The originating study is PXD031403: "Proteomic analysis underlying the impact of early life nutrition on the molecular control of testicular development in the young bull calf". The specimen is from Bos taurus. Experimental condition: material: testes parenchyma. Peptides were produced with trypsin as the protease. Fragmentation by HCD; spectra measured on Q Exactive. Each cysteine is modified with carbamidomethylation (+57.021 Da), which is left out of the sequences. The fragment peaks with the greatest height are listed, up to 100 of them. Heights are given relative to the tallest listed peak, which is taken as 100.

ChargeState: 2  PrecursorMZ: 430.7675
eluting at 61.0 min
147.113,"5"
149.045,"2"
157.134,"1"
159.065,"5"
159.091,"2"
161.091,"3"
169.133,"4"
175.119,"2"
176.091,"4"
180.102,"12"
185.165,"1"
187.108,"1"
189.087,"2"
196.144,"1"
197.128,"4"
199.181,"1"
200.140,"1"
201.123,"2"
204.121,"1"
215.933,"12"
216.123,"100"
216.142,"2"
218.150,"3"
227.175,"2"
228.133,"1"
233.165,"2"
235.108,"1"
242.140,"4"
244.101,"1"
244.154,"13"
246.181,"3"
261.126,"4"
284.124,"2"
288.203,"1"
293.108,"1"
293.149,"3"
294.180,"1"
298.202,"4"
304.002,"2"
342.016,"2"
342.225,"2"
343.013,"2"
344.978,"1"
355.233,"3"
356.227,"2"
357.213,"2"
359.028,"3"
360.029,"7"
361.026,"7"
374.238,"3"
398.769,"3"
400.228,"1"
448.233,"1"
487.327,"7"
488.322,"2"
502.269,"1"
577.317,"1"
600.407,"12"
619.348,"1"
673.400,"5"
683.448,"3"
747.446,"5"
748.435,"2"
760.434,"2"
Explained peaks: {"147.113": "y1 +K", "246.181": "y2 +V", "374.238": "y3 +Q", "487.327": "y4 +L", "600.407": "y5 +L", "747.446": "y6 +M(ox)", "261.126": "b2 +LM(ox)", "356.227": "y3-H2O", "357.213": "y3-NH3", "683.448": "y6-CH4SO", "197.128": "b2-CH4SO", "398.769": "prec-CH4SO 2+"}
Possible sequences:
1. LM(ox)LLQVK [0.90]
Modifications: oxidation on M2
Explained intensity: 17%
Bonds covered: 6 of 6
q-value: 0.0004
From protein: Supervillin (SVIL, O46385)
Precursor neutral mass: 859.520 Da
Residues the ladder does not order: none